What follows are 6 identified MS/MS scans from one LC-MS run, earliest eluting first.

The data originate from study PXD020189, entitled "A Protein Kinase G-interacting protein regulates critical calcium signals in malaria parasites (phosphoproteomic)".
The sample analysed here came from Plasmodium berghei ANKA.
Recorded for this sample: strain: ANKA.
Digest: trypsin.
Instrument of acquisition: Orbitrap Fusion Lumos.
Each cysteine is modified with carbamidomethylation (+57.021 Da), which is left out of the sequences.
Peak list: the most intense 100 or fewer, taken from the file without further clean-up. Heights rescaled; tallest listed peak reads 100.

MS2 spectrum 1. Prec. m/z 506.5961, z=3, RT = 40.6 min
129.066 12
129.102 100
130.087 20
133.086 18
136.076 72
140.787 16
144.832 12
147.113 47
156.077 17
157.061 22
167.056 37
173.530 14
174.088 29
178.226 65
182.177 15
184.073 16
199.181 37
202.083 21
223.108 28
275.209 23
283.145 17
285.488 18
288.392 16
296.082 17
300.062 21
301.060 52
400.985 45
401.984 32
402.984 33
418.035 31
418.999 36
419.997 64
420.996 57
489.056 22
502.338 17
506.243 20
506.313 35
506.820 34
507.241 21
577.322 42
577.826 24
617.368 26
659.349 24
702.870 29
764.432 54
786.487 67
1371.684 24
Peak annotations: y1 +K (147.113), y2 +K (275.209), y4 +NI (502.338), y5 +D (617.368), y6 +F (764.432), y9 2+ +FNK (577.322), b2 +NS (202.083), b11 (1371.684), y1-H2O (129.102), y1-NH3 (130.087), b2-H2O (184.073), a2 (174.088), Y immonium (136.076), y9 2+ isotope (577.826)
Hits:
1. NSYFNKFDNIKK | 0.99
Share of listed intensity explained: 34%
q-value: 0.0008

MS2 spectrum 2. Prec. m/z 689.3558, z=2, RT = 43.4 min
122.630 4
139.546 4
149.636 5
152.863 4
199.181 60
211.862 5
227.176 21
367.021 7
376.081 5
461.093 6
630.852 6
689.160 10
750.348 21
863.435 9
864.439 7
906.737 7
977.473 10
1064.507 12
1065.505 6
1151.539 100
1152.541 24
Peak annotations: y6 (750.348), y7 +I (863.435), y8 +N (977.473), y9 +S (1064.507), y10 +S (1151.539), b2 +II (227.176), a2 (199.181), y7 isotope (864.439), y9 isotope (1065.505), y10 isotope (1152.541)
Hits:
1. IISSNICQSDLK | 0.90
Share of listed intensity explained: 81%
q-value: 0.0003

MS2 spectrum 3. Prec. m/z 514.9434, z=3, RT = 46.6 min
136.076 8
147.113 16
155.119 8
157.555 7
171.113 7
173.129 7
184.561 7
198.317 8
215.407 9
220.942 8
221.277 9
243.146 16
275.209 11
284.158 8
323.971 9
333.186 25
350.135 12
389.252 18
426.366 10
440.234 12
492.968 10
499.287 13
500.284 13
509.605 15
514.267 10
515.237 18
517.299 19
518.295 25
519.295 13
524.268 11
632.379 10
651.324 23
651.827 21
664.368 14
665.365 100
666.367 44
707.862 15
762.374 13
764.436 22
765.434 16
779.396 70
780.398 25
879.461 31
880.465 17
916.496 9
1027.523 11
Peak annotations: y1 +K (147.113), y2 +K (275.209), y3 +N (389.252), y4 +E (518.295), y5 +F (665.365), y5 2+ (333.186), y6 +V (764.436), y7 +D (879.461), y7 2+ (440.234), y11 2+ (651.324), y12 2+ +L (707.862), b5 (517.299), b6 +F (664.368), b7 +D (779.396), y4-H2O (500.284), b5-H2O (499.287), b7-NH3 (762.374), int. NK (243.146), int. SFD (350.135), y4 isotope (519.295), y11 2+ isotope (651.827), y5 isotope (666.367), y6 isotope (765.434), b7 isotope (780.398), y7 isotope (880.465)
Hits:
1. KLSTSFDVFENKK | 0.99
Share of listed intensity explained: 75%
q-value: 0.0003

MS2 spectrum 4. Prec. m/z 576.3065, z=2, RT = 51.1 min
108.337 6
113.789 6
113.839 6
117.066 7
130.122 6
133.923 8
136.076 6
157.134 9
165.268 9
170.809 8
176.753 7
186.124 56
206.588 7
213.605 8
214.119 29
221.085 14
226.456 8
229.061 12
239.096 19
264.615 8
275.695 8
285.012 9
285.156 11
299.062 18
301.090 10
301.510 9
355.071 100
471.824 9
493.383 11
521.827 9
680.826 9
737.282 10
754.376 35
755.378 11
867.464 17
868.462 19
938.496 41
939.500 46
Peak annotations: y6 (754.376), y7 +L (867.464), y8 +A (938.496), b2 +NV (214.119), b3 +A (285.156), a2 (186.124), Y immonium (136.076), y6 isotope (755.378), y8 isotope (939.500)
Hits:
1. NVALYESLSR | 0.90
Share of listed intensity explained: 41%
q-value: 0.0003

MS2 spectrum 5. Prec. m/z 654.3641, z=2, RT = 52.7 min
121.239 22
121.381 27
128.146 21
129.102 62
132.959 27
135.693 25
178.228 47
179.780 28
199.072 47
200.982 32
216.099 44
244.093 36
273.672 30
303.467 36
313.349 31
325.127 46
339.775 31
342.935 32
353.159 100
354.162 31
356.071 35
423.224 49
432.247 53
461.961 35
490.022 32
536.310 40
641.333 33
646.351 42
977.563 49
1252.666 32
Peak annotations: y3 +FEK (423.224), y4 +I (536.310), y8 (977.563), y1-H2O (129.102), b6-H2O (641.333)
Hits:
1. SDKNTLIIFEK | 0.90
Share of listed intensity explained: 20%
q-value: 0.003

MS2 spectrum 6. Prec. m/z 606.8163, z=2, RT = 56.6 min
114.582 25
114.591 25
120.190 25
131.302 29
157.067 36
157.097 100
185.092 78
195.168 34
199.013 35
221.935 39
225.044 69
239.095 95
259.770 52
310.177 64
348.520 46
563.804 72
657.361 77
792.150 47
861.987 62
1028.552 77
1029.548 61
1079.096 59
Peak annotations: y2 +YK (310.177), y5 +ISF (657.361), y9 (1028.552), b2 +SP (185.092), a2 (157.097), y9 isotope (1029.548)
Hits:
1. SPSGNLISFYK | 0.90
Share of listed intensity explained: 38%
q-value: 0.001